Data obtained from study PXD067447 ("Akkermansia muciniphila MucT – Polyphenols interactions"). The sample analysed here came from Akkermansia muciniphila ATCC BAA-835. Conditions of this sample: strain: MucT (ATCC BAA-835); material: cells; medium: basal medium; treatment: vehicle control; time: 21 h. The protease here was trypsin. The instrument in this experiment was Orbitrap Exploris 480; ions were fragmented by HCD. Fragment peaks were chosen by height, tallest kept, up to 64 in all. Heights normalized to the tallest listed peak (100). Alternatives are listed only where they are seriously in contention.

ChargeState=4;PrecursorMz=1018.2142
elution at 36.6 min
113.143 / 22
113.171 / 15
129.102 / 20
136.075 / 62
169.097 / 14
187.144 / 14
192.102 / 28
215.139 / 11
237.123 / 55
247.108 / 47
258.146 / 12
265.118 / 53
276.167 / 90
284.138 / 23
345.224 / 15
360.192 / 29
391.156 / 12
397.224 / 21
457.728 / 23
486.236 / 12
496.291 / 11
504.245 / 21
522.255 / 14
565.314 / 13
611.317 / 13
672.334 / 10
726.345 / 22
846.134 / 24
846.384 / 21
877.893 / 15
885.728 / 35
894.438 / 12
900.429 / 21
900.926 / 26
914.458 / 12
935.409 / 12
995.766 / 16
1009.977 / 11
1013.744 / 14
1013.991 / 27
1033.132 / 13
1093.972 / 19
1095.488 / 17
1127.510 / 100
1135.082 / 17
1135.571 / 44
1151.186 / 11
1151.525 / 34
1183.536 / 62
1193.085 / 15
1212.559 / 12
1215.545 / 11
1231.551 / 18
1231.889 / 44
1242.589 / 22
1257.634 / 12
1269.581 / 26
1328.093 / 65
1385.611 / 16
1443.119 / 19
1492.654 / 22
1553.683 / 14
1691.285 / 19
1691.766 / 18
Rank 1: YTLGSPAPWLVDDPENKTTDDTTYMQTDFYGRDTR
Confidence: 90%
Also possible: none
Mods: none
Chemical formula: C178H261N45O63S
Precursor mass error: -1.1 ppm
Share of listed intensity explained: 68%
Cleavages seen: 16 of 34
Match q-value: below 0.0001
Protein's organism: Akkermansia muciniphila
Observed mass: 4068.828 Da
Order taken from the database: Y1-T2, P8-W9, P14-K17, T18-D20, T22-D28, F29-D33, T34-R35
Explained peaks: imm Y (136.075); int PA (169.097); int TL-CO (187.144); int TL (215.139); a2 (237.123); b2-H2O (247.108); int LGS (258.146); b2 (265.118); y2 (276.167); int PW (284.138); b3-H2O (360.192); int PWL (397.224); y7^2 (457.728); int PWLV (496.291); b5-H2O (504.245); b5 (522.255); int PAPWL (565.314); int PWLVD (611.317); b7-H2O (672.334); int PWLVDD (726.345); y14^2 (877.893); y22^3 (885.728); y7 (914.458); y15^2 (935.409); y26^3 (1033.132); y18^2 (1093.972); y28^3 (1127.510); y29^3 (1151.186); y29^3 isotope (1151.525); y30^3 (1183.536); y31^3 (1212.559); y32^3 (1231.551); y32^3 isotope (1231.889); y22^2 (1328.093); y23^2 (1385.611); y24^2 (1443.119); y25^2 (1492.654)